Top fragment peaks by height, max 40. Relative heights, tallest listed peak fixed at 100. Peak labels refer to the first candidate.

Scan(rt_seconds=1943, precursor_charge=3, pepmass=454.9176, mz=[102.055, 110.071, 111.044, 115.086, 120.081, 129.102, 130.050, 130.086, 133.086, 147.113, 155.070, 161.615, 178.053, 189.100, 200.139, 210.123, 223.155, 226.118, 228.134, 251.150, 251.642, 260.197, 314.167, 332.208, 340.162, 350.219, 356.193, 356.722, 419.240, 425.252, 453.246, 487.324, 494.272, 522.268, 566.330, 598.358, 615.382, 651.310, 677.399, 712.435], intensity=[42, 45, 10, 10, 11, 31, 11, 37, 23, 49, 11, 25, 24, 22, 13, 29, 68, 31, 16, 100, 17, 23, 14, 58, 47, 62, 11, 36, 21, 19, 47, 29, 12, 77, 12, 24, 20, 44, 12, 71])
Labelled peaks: 147.113 is y1, 260.197 is y2, 487.324 is y4, 615.382 is y5, 712.435 is y6, 356.722 is y6^2+, 251.150 is b2, 350.219 is b3, 522.268 is b4, 651.310 is b5, 129.102 is y1-H2O, 130.086 is y1-NH3, 598.358 is y5-NH3, 332.208 is b3-H2O, 223.155 is a2, 494.272 is a4, 200.139 is int NL-CO, 226.118 is int PQ, 228.134 is int NL, 340.162 is int PQN, 356.193 is int QNL, 453.246 is int PQNL, 566.330 is int PQNLI, 102.055 is E immonium, 110.071 is H immonium
Ranking:
#1 HLVD(+57.02)EPQNLIK: 85%
Chemical formula: C60H99N17O19 | Precursor error: +0.5 ppm | Bonds covered: 8 of 10 | Protein's organism: Bos taurus | Order taken from the database: H1-L2, N8-L9

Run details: The specimen is from Mus musculus. The sample: material: keratinocytes; genotype: Cre-inducible TurboID-MAP3K1 transgenic. Proteins were subjected to digestion with trypsin. Instrument: Orbitrap Eclipse (fragmentation by HCD).